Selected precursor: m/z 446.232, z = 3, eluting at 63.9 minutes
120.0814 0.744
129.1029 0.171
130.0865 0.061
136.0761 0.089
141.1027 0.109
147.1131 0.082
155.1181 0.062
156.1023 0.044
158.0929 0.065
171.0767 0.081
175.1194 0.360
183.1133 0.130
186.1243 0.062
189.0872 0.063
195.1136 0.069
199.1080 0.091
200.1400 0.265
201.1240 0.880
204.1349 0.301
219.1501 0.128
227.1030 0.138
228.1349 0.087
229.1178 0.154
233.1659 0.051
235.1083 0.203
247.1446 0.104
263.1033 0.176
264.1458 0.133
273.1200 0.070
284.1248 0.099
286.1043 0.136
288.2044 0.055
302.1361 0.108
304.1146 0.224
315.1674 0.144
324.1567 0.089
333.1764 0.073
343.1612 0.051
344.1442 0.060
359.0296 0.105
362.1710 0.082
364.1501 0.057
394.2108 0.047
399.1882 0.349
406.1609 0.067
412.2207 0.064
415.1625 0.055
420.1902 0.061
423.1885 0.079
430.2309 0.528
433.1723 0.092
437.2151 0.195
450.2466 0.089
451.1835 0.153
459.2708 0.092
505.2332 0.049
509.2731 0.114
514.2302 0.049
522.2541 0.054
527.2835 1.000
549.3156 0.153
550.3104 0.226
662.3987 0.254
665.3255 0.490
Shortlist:
- STDFVFIPPEGK (99%)
Chemical formula: C63H93N13O19
Theoretical neutral mass: 1335.6711 Da
Intensity explained: 44%
Bond coverage: 8 of 11
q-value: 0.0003
Neutral mass: 1335.674 Da
Order not shown by the fragments: S1-T2, V5-I7
Ion assignments: 120.0814 immonium F | 129.1029 y1-18 | 130.0865 y1-17 | 147.1131 y1 | 171.0767 b2-18 | 186.1243 y2-18 | 189.0872 b2 | 204.1349 y2 | 264.1458 y5^2 | 284.1248 PEG internal | 286.1043 b3-18 | 304.1146 b3 | 315.1674 y3-18 | 324.1567 PPE internal | 333.1764 y3 | 362.1710 DFV internal | 364.1501 TDF internal | 394.2108 FVF internal | 412.2207 y4-18 | 423.1885 a4 | 430.2309 y4 | 433.1723 b4-18 | 451.1835 b4 | 509.2731 y5-18 | 527.2835 y5

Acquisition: Sample origin: Homo sapiens. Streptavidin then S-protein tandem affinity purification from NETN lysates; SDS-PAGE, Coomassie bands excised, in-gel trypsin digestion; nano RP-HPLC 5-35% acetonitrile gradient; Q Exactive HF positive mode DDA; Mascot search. Conditions of this sample: strain: HEK293T; material: cells; genotype: SFB tag knock-in at endogenous RIF1 N-terminus; treatment: bait: SFB-RIF1; extract: soluble fraction, tandem affinity purification. Cleavage enzyme: trypsin. The measurements used Q Exactive HF as the mass spectrometer and HCD for fragmentation.